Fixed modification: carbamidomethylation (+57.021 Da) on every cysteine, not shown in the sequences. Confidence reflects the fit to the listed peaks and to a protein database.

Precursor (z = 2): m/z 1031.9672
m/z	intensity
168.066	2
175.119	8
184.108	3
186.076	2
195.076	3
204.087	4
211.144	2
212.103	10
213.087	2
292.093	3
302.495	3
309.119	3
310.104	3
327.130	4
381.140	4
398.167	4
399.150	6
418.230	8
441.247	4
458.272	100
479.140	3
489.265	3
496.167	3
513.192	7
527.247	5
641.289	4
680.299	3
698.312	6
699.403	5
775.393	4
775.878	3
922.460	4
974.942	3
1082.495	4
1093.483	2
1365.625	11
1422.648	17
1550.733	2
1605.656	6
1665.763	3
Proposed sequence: NPDADKGPWCFTTDPSVR (99%)
Modified residues: only the fixed ones
Chemical formula: C89H131N25O30S
Theoretical neutral mass: 2061.9214 Da
Precursor mass error: -0.8 ppm
Source protein: Plasminogen (PLG, P00747)
Position in protein: 428-445
Taxon: Homo sapiens
Measured neutral mass: 2061.920 Da
Order not shown by the fragments: P8-W9, T12-D14, P15-V17
Fragment annotation: 175.12 is y1, 184.11 is a2, 195.08 is b2-NH3, 212.10 is b2, 213.09 is int(PD), 309.12 is b3-H2O, 310.10 is b3-NH3, 327.13 is b3, 381.14 is b4-NH3, 398.17 is b4, 399.15 is int(PDAD), 441.25 is y4-NH3, 458.27 is y4, 496.17 is b5-NH3, 513.19 is b5, 527.25 is int(PDADK), 641.29 is b6, 680.30 is b7-H2O, 698.31 is b7, 775.39 is y7, 775.88 is y13++, 922.46 is y8, 974.94 is y17++, 1082.50 is y9, 1365.63 is y11, 1422.65 is y12, 1550.73 is y13, 1605.66 is b14, 1665.76 is y14

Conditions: Biological source: Homo sapiens. Recorded for this sample: material: Achilles tendon biopsy; clinical group: acute Achilles tendon rupture; method: C18 nanoLC, Q Exactive HF, data-dependent HCD. Proteins were cut into peptides with trypsin. Fragmentation used: HCD.